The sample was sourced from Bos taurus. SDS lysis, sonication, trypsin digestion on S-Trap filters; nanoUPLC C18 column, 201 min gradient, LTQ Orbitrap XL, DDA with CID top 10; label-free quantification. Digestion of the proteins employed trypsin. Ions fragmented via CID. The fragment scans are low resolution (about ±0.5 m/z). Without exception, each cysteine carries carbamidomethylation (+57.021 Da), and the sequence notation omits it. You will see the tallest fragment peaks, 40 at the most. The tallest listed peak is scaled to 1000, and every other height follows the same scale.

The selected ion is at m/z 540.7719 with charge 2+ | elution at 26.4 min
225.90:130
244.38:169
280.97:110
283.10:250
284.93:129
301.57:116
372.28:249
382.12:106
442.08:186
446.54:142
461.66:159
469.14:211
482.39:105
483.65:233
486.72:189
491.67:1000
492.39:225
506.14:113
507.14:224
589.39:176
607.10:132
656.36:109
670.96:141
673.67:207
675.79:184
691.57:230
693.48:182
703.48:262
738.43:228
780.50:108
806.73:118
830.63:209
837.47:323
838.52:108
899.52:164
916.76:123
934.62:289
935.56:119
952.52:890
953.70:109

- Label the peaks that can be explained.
  y(3)+ = 372.28, y(6)+ = 693.48, y(7)+ = 780.50, y(8)+ = 837.47, y(8)+ isotope = 838.52, y(9)+ = 952.52, y(9)+ isotope = 953.70

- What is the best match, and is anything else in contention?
  KDGSYGTPQK
Estimated confidence: 0.99

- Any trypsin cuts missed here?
  missed=1; after K1.

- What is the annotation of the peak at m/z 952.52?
  The signal at m/z 952.52 corresponds to y(9)+, namely the last 9 residues (DGSYGTPQK), charge 1+.